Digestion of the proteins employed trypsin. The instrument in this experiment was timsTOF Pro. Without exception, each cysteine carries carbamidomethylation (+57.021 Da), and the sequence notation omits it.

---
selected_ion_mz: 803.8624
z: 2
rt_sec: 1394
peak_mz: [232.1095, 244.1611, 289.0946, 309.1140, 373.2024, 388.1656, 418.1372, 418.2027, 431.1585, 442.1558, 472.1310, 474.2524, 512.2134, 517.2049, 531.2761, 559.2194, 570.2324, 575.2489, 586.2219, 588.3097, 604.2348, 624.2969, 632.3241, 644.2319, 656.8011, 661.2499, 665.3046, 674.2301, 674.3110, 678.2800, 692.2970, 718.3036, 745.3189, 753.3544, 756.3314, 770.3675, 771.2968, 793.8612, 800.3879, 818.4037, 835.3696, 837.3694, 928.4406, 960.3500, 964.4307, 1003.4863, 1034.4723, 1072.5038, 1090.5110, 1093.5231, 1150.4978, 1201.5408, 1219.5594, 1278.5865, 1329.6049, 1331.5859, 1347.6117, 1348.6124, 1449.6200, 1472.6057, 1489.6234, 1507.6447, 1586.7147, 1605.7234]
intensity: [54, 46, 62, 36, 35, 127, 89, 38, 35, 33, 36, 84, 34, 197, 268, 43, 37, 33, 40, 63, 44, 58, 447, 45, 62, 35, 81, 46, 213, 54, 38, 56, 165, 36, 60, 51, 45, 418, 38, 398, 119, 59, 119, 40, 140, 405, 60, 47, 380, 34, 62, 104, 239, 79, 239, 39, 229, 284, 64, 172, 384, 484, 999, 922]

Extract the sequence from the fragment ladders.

Neutral precursor mass: 1605.710 Da, from m/z 803.8624 at charge 2+.

y fragments, read from the C-terminus, starting with one water and one proton (19.018):
y2 244.1611: +225.1433 = a gap, perhaps K + P
y3 373.2024: +129.0413 = E
y4 474.2524: +101.0500 = T
y5 531.2761: +57.0237 = G
y6 632.3241: +101.0480 = T
y7 818.4037: +186.0796 = W
y9 1003.4863: +185.0826 = a gap, perhaps A + N, or G + Q
y10 1090.5110: +87.0247 = S
y11 1219.5594: +129.0484 = E
y12 1347.6117: +128.0523 = Q
y13 1507.6447: +160.0330 = C(+57.02)
Taking the last y ion from MH+ leaves 99.07 = V

From a start of one proton (1.007), the b ions read from the N-terminal end:
b? 388.1656: +387.1583 = a gap, not read here
b? 517.2049: +129.0393 = E
b? 604.2348: +87.0299 = S
b? 661.2499: +57.0151 = G

The complement of y 818.4037 lies 128.07 from b 661.2499: Q

Result: VCQESGQWTGTE{225.1433}, incomplete where a mass is shown.

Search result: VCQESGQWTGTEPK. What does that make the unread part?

225.1433: PK, 225.148 by calculation
Its calculated mass is 1605.709 Da, and the precursor gives 1605.710.

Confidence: 0.99
Ion assignments: 232.1095 a(2); 244.1611 y(2); 289.0946 internal CQ; 373.2024 y(3); 388.1656 b(3); 418.1372 internal CQE; 474.2524 y(4); 517.2049 b(4); 531.2761 y(5); 586.2219 b(5)-H2O; 604.2348 b(5); 632.3241 y(6); 644.2319 b(6)-NH3; 661.2499 b(6); 665.3046 y(12)-H2O²⁺; 674.3110 y(12)²⁺; 745.3189 y(13)-H2O²⁺; 771.2968 b(7)-H2O; 800.3879 y(7)-H2O; 818.4037 y(7); 928.4406 y(8)-H2O; 1003.4863 y(9); 1072.5038 y(10)-H2O; 1090.5110 y(10); 1201.5408 y(11)-H2O; 1219.5594 y(11); 1329.6049 y(12)-H2O; 1347.6117 y(12); 1348.6124 y(12) M+1; 1489.6234 y(13)-H2O; 1507.6447 y(13)